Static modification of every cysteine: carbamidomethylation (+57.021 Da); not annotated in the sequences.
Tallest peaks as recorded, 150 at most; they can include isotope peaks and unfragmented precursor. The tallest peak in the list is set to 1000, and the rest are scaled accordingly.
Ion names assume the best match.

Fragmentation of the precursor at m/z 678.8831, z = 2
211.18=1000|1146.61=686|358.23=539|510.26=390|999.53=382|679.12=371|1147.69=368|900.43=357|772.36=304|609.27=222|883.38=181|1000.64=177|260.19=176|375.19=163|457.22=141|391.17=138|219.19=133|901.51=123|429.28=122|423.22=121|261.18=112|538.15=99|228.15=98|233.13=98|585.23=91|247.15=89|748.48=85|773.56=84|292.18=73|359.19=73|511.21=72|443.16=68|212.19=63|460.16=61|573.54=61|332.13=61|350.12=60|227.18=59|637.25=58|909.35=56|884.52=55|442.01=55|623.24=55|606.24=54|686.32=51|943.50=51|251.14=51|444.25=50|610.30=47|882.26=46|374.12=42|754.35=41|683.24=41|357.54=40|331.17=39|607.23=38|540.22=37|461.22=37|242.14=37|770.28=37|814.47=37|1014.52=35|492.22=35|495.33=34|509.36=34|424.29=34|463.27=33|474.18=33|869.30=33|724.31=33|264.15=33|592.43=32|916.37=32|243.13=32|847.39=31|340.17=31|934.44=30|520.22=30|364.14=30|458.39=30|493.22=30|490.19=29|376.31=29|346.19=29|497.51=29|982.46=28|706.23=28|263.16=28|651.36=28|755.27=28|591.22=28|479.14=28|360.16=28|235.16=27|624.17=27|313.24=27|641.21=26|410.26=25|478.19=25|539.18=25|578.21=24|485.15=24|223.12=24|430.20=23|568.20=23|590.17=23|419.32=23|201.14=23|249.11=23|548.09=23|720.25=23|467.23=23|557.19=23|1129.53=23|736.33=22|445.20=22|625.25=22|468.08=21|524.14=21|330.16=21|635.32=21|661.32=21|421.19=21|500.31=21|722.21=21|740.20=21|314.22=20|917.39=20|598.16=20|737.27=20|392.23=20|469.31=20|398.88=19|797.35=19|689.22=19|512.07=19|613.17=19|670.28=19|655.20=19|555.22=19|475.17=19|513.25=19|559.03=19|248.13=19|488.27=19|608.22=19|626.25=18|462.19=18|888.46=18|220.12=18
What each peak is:
260.19  y2 +LK
423.22  y3 +Y
510.26  y4 +S
609.27  y5 +V
772.36  y6 +Y
900.43  y7 +Q
999.53  y8 +V
1146.61  y9 +F
211.18  b2 +PL
358.23  b3 +F
457.22  b4 +V
585.23  b5 +Q
748.48  b6 +Y
847.39  b7 +V
934.44  b8 +S
242.14  y2-18
492.22  y4-18
754.35  y6-18
883.38  y7-17
982.46  y8-17
1129.53  y9-17
340.17  b3-18
330.16  a3
429.28  a4
359.19  b3 M+1
424.29  y3 M+1
458.39  b4 M+1
511.21  y4 M+1
610.30  y5 M+1
884.52  y7-17 M+1
901.51  y7 M+1
1000.64  y8 M+1
1147.69  y9 M+1
Possible peptides:
1) PLFVQYVSYLK: 0.99
Mass error: +2.0 ppm
Backbone bonds with an ion: 8 of 10
Protein match: Oligopeptide transport system permease protein OppB (oppB, P24138)
Protein positions: 58-68
Taxon: Bacillus subtilis
Order not fixed by the main ion series: P1-L2, L10-K11

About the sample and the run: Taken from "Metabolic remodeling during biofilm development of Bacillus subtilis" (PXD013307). Species sampled: Bacillus subtilis subsp. subtilis NCIB 3610 = ATCC 6051 = DSM 10. The protease used was trypsin. These are HCD spectra. Fragment masses are of low resolution, good to about 0.5 m/z.